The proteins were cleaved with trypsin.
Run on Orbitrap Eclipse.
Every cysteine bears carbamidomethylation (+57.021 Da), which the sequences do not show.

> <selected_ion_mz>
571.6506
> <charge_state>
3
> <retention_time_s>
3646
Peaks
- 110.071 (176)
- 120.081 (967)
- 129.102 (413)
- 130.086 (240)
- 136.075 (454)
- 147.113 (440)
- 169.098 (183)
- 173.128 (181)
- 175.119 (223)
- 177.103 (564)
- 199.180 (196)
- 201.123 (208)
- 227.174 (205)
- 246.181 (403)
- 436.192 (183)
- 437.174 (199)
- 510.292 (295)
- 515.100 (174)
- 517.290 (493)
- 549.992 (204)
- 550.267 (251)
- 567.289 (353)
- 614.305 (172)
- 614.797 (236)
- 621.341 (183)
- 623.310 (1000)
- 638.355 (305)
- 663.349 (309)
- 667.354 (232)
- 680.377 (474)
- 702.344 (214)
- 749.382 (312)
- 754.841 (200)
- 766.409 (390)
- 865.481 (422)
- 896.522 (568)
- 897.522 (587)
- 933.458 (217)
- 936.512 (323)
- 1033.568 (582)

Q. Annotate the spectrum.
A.
y1 +K	147.113
y4 +YSL	510.292
y5 +Q	638.355
y6 +Q	766.409
y7 +V	865.481
y8 +A	936.512
y9 +P	1033.568
y9++	517.290
b5	567.289
b6 +L	680.377
y1-H2O	129.102
y1-NH3	130.086
y6-NH3	749.382
b4-H2O	436.192
b4-NH3	437.174
b5-NH3	550.267
b6-NH3	663.349
int. PA	169.098
int. SL-CO	173.128
int. LL-CO	199.180
int. SL	201.123
int. LL	227.174
immonium H	110.071
immonium Y	136.075

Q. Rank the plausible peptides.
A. QSTHLLPAVQQYSLK (99%)

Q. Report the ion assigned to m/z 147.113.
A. It is y1 at m/z 147.113: the last residue (K), charge 1+.

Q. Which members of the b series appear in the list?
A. b5 and b6.

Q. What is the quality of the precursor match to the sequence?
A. The m/z calculates to 571.6492, so the error is +2.5 ppm.

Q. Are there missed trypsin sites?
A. None were missed.